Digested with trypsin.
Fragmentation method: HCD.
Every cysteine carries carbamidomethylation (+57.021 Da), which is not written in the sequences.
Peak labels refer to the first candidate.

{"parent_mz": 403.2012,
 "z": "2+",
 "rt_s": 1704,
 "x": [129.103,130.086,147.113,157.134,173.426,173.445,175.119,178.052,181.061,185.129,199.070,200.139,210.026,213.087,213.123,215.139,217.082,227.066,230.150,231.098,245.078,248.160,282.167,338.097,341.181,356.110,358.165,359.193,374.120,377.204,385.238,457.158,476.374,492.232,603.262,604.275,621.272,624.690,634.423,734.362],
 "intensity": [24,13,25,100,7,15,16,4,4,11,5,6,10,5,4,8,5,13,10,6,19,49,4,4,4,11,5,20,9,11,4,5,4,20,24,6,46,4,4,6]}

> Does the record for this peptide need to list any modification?
No modifications to list.

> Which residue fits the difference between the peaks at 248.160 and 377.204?
Here the gap is 129.044, a match for glutamate (E) with its residue mass of 129.043.

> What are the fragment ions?
y1-H2O 129.103 | y1-NH3 130.086 | y1 147.113 | a2 157.134 | b2 185.129 | internal-ET-H2O 213.087 | internal-ED-CO 217.082 | internal-ED-H2O 227.066 | y2-H2O 230.150 | internal-ET 231.098 | internal-ED 245.078 | y2 248.160 | internal-EDE-H2O 356.110 | internal-LED 358.165 | y3-H2O 359.193 | internal-EDE 374.120 | y3 377.204 | y4 492.232 | y5-H2O 603.262 | y5 621.272 | y6 734.362

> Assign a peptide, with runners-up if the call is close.
ALEDETK
Reliability: very high, 99%